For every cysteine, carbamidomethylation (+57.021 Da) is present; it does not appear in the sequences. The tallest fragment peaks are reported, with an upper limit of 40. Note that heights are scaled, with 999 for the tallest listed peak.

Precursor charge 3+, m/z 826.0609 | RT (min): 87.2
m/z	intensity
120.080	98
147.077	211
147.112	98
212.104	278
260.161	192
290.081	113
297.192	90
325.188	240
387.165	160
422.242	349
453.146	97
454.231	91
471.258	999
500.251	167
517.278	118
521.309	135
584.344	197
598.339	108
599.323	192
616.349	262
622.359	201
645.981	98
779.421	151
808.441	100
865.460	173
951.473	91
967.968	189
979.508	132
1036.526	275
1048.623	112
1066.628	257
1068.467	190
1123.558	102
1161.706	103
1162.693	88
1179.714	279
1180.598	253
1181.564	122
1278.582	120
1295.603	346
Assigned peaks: 147.112 y1 | 422.242 y3 | 521.309 y4 | 622.359 y5 | 808.441 y6 | 865.460 y7 | 979.508 y8 | 1036.526 y9 | 1123.558 y10 | 1295.603 y12 | 517.278 b4 | 616.349 b5 | 779.421 b6 | 1068.467 b8 | 1181.564 b9 | 387.165 b3-NH3 | 500.251 b4-NH3 | 598.339 b5-H2O | 599.323 b5-NH3 | 1278.582 b10-H2O | 290.081 internal CE | 453.146 internal YCE | 120.080 F immonium
Best match: QQFLVYCEIDGSGNGWTVFQK - very high
Explained intensity: 50%
Bond coverage: 14 of 20
Residues whose order the peaks leave open: Q1-L4, C7-E8, D10-G11, F19-Q20

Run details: The digest was prepared with trypsin. The measurements used Orbitrap Fusion Lumos as the mass spectrometer and HCD for fragmentation.